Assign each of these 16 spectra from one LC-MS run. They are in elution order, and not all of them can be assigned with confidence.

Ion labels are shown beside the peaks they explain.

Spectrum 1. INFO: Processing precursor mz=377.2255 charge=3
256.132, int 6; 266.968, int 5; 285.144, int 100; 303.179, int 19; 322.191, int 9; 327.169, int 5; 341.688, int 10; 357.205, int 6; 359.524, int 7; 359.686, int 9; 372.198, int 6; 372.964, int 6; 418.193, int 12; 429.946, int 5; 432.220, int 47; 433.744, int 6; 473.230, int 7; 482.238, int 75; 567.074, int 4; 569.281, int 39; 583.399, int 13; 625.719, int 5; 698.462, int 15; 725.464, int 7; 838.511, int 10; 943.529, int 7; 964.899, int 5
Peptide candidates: no peptide assigned

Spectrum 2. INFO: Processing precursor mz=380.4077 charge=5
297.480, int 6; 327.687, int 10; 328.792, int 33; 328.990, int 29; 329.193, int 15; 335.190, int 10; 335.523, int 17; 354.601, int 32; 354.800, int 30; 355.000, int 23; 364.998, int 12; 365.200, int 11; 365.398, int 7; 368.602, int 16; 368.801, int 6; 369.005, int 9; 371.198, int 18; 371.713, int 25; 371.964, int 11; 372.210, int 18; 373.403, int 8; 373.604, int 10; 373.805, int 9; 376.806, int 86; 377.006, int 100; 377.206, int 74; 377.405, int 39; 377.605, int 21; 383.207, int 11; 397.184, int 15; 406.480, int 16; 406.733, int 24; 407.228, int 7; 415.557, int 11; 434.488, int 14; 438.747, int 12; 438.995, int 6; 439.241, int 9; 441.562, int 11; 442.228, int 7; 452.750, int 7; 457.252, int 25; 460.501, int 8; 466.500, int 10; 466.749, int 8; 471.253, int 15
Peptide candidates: none found

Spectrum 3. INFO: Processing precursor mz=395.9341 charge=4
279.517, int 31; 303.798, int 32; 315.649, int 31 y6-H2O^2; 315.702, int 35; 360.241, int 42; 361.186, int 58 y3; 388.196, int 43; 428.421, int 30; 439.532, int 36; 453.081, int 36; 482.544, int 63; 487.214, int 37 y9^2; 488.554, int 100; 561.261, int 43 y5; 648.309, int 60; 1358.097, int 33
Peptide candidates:
#1 VEELHGHMSEAEGR (prob. 60%)

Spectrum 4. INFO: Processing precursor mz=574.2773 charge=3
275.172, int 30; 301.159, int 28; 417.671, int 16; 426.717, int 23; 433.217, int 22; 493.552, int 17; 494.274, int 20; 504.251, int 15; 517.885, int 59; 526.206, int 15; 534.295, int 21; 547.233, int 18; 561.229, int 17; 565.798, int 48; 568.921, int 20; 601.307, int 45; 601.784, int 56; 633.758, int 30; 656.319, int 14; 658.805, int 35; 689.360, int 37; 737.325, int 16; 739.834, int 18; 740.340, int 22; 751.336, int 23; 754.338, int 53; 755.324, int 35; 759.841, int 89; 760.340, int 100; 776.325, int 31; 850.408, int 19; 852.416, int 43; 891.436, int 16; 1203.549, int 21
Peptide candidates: none found

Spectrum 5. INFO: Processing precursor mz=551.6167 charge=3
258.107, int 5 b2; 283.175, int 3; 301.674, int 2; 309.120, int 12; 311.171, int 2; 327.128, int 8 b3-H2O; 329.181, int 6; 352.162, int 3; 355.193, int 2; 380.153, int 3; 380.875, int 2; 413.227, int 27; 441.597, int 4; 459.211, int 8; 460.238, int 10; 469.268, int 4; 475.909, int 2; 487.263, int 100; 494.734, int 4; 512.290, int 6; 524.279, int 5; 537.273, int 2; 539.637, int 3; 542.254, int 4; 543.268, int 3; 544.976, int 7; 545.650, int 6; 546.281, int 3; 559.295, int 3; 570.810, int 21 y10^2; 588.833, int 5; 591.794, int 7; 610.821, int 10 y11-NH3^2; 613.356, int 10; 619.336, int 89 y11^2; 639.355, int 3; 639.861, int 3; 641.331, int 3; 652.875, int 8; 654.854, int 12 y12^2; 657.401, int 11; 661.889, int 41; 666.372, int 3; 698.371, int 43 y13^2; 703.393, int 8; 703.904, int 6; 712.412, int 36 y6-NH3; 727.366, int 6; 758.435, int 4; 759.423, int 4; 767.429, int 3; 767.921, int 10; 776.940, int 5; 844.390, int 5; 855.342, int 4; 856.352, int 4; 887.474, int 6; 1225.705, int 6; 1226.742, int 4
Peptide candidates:
#1 EQSAPPQEGDRAVLR (prob. 90%)

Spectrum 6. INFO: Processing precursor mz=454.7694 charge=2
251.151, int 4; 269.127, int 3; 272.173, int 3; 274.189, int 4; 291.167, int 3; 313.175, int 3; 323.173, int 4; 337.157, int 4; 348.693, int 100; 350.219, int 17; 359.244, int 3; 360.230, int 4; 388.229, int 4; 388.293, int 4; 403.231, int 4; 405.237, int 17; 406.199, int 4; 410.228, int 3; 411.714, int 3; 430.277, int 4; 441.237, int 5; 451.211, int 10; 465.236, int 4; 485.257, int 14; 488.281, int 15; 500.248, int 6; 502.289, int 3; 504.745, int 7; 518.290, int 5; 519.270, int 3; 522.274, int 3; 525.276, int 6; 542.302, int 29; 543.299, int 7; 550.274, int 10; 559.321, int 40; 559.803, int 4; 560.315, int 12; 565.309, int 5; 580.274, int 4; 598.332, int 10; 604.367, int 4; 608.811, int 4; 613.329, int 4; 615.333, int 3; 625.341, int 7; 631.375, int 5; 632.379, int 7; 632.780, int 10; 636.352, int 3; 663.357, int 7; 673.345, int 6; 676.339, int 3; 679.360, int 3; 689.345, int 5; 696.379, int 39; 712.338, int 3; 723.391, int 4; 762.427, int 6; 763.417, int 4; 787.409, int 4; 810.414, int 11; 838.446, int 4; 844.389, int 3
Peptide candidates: not identified

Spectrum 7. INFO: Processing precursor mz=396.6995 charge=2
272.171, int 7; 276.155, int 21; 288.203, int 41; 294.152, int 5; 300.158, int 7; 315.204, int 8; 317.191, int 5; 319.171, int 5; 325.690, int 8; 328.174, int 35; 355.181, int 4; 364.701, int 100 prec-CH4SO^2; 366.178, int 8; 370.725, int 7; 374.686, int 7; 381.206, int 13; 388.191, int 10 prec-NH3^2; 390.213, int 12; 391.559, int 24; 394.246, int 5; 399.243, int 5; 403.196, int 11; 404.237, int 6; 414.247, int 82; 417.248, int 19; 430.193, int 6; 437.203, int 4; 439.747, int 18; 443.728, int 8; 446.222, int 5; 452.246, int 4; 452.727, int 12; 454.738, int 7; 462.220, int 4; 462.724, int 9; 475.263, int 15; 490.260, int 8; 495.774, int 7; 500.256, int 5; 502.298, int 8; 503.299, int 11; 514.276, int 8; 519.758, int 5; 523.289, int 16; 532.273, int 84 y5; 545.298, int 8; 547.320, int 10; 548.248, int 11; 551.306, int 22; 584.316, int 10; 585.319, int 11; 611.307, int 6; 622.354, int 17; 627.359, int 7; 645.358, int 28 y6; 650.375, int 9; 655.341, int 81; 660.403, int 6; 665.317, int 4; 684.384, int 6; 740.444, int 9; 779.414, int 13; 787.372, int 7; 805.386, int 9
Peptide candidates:
#1 M(+15.99)LPSNSK (prob. 40%)

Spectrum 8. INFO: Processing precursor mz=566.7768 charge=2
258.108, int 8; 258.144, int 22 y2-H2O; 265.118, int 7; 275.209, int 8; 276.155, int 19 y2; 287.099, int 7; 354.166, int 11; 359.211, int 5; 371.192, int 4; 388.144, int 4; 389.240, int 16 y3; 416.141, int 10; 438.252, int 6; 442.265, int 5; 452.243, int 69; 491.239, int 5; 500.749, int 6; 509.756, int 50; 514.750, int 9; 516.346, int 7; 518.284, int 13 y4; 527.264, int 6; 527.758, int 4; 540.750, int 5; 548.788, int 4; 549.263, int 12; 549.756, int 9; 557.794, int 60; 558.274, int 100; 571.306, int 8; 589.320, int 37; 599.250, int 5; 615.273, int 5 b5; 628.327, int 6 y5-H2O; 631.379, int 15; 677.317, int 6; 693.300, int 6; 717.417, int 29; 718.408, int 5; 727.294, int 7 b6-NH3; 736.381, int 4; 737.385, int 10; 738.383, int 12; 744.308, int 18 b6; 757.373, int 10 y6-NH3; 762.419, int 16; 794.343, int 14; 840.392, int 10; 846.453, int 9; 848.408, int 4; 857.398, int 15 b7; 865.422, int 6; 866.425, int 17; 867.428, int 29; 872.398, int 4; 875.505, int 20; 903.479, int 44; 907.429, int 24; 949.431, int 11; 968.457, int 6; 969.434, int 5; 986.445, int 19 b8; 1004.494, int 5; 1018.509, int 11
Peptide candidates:
#1 TEQQQELEK (prob. 45%)
Probable co-eluting peptide: QELMDQLKK (2+), giving 258.108 b2 | 275.209 y2 | 371.192 b3 | 516.346 y4 | 631.379 y5 | 762.419 y6 | 875.505 y7

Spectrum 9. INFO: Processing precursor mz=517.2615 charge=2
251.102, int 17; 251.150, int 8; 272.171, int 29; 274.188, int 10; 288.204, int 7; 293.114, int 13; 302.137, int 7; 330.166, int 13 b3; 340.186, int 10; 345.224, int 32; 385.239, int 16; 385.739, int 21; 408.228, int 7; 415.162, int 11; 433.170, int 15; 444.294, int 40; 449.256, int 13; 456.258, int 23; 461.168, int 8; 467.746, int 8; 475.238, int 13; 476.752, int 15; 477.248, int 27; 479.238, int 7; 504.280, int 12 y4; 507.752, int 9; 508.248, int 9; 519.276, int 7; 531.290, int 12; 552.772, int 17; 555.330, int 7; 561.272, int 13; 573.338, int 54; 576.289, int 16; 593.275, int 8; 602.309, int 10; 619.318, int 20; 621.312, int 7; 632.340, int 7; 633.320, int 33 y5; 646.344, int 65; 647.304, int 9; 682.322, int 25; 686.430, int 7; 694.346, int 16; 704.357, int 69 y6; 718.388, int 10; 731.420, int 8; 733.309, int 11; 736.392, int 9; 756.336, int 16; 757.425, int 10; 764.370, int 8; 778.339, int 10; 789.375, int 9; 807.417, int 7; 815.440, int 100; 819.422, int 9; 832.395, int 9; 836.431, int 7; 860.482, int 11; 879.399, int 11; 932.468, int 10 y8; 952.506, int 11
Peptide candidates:
#1 TDIAEEVTR (prob. 75%)
Probable co-eluting peptide: MKPEIHPVYPPSR (3+), giving 456.258 y4 | 619.318 y5 | 718.388 y6 | 815.440 y7 | 952.506 y8

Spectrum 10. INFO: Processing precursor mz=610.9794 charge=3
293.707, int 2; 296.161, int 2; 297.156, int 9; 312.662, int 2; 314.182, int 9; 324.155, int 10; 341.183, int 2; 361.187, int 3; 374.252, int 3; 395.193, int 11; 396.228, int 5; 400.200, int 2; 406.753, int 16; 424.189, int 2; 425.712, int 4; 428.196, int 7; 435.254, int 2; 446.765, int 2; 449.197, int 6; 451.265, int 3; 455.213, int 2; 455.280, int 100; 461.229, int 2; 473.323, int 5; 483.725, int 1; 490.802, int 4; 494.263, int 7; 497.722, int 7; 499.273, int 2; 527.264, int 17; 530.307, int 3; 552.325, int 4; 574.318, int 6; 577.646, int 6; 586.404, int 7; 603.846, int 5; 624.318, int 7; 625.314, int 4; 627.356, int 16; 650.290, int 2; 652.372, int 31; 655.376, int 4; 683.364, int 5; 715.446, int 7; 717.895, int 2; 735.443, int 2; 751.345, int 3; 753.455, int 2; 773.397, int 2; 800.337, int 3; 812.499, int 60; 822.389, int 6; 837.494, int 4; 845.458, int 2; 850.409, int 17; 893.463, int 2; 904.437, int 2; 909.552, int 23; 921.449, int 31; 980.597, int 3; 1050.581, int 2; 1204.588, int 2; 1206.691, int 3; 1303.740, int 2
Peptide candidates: unassigned
Several fragments fit a peptide of similar m/z: VPAQMPPEAPPELVAKR (3+), giving 374.252 y3 | 473.323 y4 | 527.264 b5 | 586.404 y5 | 624.318 b6 | 715.446 y6 | 812.499 y7 | 850.409 b8 | 909.552 y8 | 921.449 b9 | 1206.691 y11 | 1303.740 y12

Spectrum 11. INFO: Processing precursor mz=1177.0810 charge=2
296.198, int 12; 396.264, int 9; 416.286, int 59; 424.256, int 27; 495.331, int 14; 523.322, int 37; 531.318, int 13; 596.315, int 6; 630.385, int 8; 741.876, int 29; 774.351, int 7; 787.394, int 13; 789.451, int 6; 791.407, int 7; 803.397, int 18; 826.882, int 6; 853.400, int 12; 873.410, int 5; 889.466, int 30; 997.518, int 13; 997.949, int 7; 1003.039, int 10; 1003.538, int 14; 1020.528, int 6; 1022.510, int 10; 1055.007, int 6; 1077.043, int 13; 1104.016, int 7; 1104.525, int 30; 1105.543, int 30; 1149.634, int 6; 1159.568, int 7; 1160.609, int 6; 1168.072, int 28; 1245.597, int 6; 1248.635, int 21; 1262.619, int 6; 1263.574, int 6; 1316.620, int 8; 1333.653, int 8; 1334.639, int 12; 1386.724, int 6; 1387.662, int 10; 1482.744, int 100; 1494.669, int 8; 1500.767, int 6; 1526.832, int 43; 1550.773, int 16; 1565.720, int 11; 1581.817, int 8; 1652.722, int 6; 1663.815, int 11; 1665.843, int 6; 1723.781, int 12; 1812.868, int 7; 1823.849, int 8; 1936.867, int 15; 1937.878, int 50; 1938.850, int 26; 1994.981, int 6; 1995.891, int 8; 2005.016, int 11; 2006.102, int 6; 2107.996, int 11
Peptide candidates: not identified

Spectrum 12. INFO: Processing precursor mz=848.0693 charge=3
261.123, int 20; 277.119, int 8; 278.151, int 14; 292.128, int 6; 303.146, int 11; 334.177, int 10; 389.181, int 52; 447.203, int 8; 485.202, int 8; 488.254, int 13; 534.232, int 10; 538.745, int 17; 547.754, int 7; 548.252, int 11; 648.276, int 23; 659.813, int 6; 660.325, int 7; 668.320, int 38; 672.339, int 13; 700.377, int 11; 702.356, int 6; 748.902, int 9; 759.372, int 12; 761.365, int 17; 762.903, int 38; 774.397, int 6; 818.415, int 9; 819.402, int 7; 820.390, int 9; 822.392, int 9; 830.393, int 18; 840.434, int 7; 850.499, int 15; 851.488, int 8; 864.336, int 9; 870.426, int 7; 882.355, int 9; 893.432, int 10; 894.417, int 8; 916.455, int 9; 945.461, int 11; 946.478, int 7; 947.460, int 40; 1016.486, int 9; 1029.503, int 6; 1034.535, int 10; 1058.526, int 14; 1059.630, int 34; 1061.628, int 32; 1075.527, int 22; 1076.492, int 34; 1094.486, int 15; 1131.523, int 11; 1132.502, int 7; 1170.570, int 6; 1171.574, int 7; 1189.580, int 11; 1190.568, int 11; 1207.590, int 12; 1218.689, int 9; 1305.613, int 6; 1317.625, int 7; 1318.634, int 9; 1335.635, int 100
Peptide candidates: no peptide assigned

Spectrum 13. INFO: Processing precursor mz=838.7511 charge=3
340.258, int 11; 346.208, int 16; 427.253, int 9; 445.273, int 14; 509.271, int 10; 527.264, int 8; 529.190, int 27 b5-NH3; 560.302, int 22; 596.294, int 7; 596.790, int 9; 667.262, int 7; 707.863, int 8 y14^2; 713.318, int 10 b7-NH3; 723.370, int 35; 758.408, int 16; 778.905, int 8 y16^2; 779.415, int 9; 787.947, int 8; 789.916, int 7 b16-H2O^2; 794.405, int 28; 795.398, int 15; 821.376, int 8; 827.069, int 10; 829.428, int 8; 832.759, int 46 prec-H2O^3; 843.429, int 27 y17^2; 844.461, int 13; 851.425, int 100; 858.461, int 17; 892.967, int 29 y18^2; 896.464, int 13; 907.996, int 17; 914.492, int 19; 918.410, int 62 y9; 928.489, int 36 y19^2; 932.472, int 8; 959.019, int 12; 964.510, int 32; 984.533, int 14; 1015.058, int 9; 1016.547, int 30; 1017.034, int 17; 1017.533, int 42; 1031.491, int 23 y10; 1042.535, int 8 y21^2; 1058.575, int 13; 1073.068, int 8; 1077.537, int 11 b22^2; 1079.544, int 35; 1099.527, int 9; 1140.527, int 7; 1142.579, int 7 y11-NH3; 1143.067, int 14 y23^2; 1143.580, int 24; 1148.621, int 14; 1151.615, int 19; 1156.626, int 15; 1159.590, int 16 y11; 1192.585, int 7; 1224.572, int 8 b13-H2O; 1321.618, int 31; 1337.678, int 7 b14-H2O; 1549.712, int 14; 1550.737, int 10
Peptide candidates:
#1 QTSNDLAVEAAAALKLPC(+57.02)VGGSDAR (prob. 90%)
Probable co-eluting peptide: LLLAESGTEYEDIDLGAYDVQAK (3+), giving 340.258 b3 | 346.208 y3 | 445.273 y4 | 560.302 y5 | 1549.712 b14

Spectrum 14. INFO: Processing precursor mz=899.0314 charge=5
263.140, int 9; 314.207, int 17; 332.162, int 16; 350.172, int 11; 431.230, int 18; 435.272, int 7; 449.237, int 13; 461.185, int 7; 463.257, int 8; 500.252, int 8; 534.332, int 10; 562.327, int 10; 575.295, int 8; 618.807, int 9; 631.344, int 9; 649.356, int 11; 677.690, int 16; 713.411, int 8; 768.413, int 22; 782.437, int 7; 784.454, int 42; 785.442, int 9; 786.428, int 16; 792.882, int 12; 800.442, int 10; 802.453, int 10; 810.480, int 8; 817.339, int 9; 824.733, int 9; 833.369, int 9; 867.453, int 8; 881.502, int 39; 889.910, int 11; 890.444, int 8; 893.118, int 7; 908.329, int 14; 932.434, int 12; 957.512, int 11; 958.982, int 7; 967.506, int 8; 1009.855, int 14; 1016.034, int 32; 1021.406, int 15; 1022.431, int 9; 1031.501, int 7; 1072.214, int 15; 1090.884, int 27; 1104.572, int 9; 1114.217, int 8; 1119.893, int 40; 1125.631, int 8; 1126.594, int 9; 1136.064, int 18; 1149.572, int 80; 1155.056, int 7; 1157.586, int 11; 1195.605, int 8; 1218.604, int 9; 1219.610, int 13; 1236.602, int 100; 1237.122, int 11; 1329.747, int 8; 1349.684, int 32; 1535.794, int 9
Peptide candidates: no peptide assigned

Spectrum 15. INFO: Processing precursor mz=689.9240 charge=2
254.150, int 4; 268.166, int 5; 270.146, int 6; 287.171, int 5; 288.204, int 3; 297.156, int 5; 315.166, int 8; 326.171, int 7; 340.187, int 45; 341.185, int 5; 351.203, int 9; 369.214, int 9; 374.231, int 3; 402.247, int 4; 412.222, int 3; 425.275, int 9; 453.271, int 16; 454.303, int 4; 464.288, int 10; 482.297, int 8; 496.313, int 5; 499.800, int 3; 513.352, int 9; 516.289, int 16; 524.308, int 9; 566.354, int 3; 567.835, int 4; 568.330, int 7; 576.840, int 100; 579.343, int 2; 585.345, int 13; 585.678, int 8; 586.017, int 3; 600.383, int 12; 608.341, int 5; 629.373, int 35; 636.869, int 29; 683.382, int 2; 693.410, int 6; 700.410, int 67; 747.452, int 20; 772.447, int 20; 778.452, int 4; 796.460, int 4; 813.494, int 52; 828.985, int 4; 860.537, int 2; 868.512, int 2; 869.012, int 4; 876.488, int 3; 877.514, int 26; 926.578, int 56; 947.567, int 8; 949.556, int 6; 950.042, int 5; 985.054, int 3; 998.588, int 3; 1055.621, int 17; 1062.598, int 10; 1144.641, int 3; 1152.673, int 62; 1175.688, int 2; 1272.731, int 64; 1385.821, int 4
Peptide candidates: no peptide assigned
Several fragments fit a peptide of similar m/z: VAGSPIGTIPIDSLFSPIRK (3+), giving 315.166 b4 | 412.222 b5 | 513.352 y4 | 600.383 y5 | 747.452 y6 | 796.460 b9 | 860.537 y7 | 947.567 y8 | 1062.598 y9 | 1272.731 y11 | 1385.821 y12

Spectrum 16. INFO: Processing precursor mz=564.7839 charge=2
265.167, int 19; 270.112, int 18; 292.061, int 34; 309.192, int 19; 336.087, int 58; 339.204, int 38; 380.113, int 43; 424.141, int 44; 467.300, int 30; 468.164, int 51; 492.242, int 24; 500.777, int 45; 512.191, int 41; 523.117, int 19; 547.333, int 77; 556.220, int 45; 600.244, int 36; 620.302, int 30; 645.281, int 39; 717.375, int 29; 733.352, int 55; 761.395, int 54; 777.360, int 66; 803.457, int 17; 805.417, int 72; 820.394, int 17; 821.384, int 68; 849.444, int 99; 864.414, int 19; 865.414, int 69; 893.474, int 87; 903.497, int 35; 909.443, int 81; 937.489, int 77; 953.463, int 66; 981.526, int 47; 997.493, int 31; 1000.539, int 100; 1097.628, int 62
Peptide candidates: unassigned

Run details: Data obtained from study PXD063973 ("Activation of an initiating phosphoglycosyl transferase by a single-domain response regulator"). In terms of species, the sample is from Myxococcus xanthus DK 1622. Experimental condition: strain: DK1622 background; material: cells. For digestion, trypsin was used. Peptides were fragmented with HCD and the spectra were recorded on Orbitrap Exploris 480.